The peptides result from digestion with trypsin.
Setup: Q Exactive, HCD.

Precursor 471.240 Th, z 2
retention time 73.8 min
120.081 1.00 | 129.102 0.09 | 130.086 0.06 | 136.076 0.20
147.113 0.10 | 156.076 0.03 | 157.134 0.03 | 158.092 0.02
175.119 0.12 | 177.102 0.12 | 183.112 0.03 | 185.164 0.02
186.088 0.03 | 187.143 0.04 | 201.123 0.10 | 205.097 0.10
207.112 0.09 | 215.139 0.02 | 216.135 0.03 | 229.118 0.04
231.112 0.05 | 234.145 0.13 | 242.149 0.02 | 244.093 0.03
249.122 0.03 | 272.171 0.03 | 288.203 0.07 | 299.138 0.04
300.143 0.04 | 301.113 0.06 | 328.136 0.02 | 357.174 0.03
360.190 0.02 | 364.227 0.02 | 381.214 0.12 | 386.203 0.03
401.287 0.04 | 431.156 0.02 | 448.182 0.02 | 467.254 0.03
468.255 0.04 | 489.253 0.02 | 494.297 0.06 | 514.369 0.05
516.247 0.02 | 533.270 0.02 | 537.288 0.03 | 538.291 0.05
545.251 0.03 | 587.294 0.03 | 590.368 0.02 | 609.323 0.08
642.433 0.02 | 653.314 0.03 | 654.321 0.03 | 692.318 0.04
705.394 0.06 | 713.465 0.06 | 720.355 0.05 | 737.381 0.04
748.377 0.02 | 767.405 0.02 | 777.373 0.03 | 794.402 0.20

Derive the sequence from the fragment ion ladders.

The 2+ precursor at m/z 471.240 corresponds to a neutral mass of 940.465 Da.

y series, C-terminal residue first, counted from water plus a proton (19.018):
y1 147.113: +128.095 = K
y2 234.145: +87.032 = S
y3 381.214: +147.069 = F
y4 494.297: +113.083 = L/I
y5 609.323: +115.026 = D
y6 737.381: +128.058 = Q
y7 794.402: +57.021 = G
Subtracting the last y ion from MH+: 147.07 = F

b fragments, read from the N-terminus, starting with one proton (1.007):
b2 205.097: +204.090 = a mass that would fit F + G
b4 448.182: +243.085 = a mass that would fit D + Q, or E + N, or G + W

Assigned peptide FGQDLFSK, theoretical mass 940.465 Da. The steps do not tell L from I, so the letters chosen there are not shown by the ladders.

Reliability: near certain, 99%
What each peak is:
immonium F: 120.08
y1-18: 129.10
y1-17: 130.09
y1: 147.11
int(GQ-28): 158.09
a2: 177.10
int(GQ): 186.09
int(DL-28): 201.12
b2: 205.10
y2-18: 216.14
int(DL): 229.12
y2: 234.15
int(QD): 244.09
int(GQD): 301.11
int(QDL): 357.17
y6-18^2: 360.19
y3: 381.21
b4-17: 431.16
b4: 448.18
y4: 494.30
y5: 609.32
y6-17: 720.36
y6: 737.38
y7-17: 777.37
y7: 794.40